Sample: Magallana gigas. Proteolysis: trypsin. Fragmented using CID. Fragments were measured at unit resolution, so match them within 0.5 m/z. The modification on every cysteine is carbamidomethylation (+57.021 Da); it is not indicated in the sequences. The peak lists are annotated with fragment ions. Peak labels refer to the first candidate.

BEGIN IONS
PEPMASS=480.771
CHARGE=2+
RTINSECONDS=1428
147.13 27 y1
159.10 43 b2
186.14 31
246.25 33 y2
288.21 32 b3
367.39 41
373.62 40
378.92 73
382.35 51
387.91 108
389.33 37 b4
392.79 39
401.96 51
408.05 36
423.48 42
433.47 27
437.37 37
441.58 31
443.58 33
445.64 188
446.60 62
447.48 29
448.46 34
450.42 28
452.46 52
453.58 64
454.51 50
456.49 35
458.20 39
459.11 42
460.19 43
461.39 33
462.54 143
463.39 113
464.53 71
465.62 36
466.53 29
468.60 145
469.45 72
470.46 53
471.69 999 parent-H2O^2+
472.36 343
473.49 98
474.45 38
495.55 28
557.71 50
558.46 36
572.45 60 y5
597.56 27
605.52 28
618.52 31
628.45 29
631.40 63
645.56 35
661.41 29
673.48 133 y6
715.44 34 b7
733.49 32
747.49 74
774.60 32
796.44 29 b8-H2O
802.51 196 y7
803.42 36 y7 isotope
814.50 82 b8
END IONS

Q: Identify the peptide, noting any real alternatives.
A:
1. SAETVQVVK: firm, 99%

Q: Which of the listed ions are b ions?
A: b2, b3, b4, b7 and b8.